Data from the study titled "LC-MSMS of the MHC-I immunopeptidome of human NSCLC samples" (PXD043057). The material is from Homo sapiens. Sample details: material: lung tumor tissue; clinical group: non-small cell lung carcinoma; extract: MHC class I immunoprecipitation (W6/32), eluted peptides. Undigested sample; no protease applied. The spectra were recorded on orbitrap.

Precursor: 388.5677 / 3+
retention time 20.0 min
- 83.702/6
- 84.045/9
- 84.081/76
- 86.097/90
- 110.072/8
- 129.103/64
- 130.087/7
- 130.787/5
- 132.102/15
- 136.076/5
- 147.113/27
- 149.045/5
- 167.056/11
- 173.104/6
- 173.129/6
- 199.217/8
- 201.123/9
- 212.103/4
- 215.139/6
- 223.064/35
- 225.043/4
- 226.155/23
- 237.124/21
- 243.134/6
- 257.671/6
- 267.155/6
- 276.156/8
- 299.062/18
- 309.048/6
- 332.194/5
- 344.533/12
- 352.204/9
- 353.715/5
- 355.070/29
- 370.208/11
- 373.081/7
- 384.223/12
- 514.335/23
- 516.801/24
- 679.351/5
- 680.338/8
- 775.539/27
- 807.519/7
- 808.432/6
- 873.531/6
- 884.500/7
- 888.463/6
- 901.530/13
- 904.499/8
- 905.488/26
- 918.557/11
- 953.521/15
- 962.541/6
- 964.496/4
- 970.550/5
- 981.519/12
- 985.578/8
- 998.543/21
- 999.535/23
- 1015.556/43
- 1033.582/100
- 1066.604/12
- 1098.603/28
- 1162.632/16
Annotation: 132.102 y(1) +L; 226.155 b(2) +KP; 918.557 b(8); 516.801 b(9)^2+ +N; 901.530 b(8)-NH3; 1015.556 b(9)-NH3; 679.351 PKPNQN internal; 84.045 imm Q-NH3; 84.081 imm K-NH3; 86.097 imm L/I
Sequence: KPKPKPNQNL (very likely)
Modified residues: none
Formula: C52H90N16O14
Precursor error: -0.8 ppm
Intensity explained: 29%
Bonds covered: 3 of 9
Protein match: Synaptopodin (SYNPO, Q8N3V7)
Position in protein: 708-717
Organism: Homo sapiens
Measured neutral mass: 1162.681 Da